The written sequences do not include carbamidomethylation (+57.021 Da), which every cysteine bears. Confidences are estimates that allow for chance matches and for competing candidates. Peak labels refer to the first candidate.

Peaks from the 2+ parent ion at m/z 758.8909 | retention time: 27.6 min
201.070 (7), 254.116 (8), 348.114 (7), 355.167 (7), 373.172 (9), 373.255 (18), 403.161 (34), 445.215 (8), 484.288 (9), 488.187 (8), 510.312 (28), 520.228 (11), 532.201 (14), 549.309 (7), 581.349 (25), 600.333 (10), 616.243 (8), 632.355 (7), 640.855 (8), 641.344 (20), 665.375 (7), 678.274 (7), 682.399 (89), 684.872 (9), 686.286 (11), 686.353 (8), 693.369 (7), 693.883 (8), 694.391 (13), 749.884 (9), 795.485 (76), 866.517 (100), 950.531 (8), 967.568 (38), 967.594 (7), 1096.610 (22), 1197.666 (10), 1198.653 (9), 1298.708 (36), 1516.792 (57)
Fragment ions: b2-18 = 201.07, y3 = 373.26, b4-18 = 403.16, y9^2 = 484.29, y4 = 510.31, b5-18 = 532.20, y5 = 581.35, y12-18^2 = 640.86, y12-17^2 = 641.34, y6-17 = 665.38, y6 = 682.40, y13^2 = 693.37, parent-18^2 = 749.88, y7 = 795.49, y8 = 866.52, y9-17 = 950.53, y9 = 967.57, y10 = 1096.61, y11 = 1197.67, y12 = 1298.71
Shortlist:
1. MSTTETALTAHVVR	near certain, 99%
Calculated monoisotopic mass: 1515.7715 Da
Precursor mass error: -2.8 ppm
Matched intensity: 72%
Bond coverage: 11 of 13
Species: Caulobacter vibrioides
Measured neutral mass: 1515.767 Da
Specificity: one end was not made by the enzyme
Residues whose order the peaks leave open: V12-R14

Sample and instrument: The origin of the sample is Caulobacter vibrioides NA1000. The sample: strain: NA1000; material: whole cells. Digestion protease: trypsin. The instrument used was timsTOF Pro.